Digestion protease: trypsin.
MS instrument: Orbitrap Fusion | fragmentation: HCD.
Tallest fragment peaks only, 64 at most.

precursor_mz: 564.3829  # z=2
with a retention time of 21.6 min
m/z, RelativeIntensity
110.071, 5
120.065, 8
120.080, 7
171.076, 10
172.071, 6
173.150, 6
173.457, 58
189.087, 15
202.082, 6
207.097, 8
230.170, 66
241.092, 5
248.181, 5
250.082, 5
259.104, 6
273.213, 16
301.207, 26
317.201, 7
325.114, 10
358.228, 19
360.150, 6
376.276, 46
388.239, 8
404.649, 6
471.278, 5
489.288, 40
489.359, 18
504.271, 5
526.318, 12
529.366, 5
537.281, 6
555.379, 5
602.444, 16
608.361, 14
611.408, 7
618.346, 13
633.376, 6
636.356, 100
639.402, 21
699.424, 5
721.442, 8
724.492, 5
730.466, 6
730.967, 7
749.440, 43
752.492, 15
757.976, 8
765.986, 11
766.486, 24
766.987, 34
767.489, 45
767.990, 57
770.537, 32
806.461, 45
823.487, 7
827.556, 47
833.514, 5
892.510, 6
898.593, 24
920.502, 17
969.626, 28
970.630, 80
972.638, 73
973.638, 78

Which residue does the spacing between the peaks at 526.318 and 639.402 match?
The gap comes to 113.084. The residue that fits is leucine or isoleucine (L/I), residue mass 113.084.

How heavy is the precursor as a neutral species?
Neutral mass: 1126.751 Da; formula: (m/z − 1.00728) × 2.

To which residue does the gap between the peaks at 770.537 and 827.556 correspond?
Delta = 57.019; match: glycine (G) (residue mass 57.021).

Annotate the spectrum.
230.170 -> whole tag | 827.556 -> y6 | 376.276 -> y1 | 770.537 -> y5 | 301.207 -> b1 | 639.402 -> b5 | 358.228 -> b2 | 489.359 -> y2 | 602.444 -> y3 | 273.213 -> a1 | 752.492 -> b6 | 526.318 -> b4 | 611.408 -> a5 | 555.379 -> parent-18^2 | 724.492 -> a6

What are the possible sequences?
(+229.16)-AGPALLK(+229.16) (99%)

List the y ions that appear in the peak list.
y1, y2, y3, y5 and y6.

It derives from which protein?
F-box/WD repeat-containing protein 9 (FBXW9, Q5XUX1), residues 295 to 301.

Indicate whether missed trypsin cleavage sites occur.
There are none.

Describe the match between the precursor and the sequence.
Against the calculated m/z of 564.3813, the error is +2.9 ppm.